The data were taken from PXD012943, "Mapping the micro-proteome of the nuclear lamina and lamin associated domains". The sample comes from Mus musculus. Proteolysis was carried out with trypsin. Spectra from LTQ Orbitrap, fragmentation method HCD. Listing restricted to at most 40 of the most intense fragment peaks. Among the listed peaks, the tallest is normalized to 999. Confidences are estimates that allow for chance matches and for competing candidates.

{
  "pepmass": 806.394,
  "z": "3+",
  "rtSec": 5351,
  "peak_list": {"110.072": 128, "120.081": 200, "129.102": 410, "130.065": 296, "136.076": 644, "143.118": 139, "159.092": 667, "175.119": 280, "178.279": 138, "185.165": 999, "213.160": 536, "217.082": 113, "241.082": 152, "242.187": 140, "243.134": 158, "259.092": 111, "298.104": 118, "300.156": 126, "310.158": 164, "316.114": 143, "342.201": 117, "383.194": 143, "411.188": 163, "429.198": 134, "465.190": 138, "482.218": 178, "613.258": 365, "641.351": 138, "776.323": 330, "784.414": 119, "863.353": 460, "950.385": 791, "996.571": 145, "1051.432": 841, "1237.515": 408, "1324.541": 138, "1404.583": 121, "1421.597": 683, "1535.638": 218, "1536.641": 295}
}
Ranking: {"VLEEGLLKNPSWTSSYMC(cam)FR": "near certain"}
Modifications: carbamidomethylation on C18; Formula: C108H165N27O32S2; Calculated mass: 2416.1555 Da; Intensity explained: 83%; Bonds covered: 14 of 19; Taxon: Mus musculus; Neutral mass: 2416.160 Da
Ions assigned: 120.081 (Imm-F), 136.076 (Imm-Y), 159.092 (Imm-W), 175.119 (y1), 185.165 (a2), 213.160 (b2), 241.082 (internal EE-H2O), 242.187 (internal LK), 243.134 (internal LE), 259.092 (internal EE), 298.104 (internal EEG-H2O), 300.156 (internal EGL), 316.114 (internal EEG), 342.201 (b3), 429.198 (internal LEEG), 465.190 (y3-NH3), 482.218 (y3), 613.258 (y4), 641.351 (b6), 776.323 (y5), 863.353 (y6), 950.385 (y7), 996.571 (b9), 1051.432 (y8), 1237.515 (y9), 1324.541 (y10), 1421.597 (y11), 1535.638 (y12), 1536.641 (y12 M+1)